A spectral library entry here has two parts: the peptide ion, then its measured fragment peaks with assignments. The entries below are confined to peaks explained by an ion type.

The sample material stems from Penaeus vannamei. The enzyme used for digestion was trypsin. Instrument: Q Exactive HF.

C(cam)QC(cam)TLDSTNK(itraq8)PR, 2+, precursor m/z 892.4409
133.043[55.0] (a1)
175.119[60.8] (y1)
272.069[25.3] (b2-17)
272.170[60.4] (y2)
289.096[100.0] (b2)
449.128[29.0] (b3)
503.800[24.1] (y6^2+)
748.394[19.9] (y10^2+)
883.931[26.2] (prec-17^2+)
1006.589[78.9] (y6)
1121.623[52.2] (y7)
1234.710[41.8] (y8)
1335.747[34.6] (y9)
1495.785[33.5] (y10)
Certainty: near certain, 99%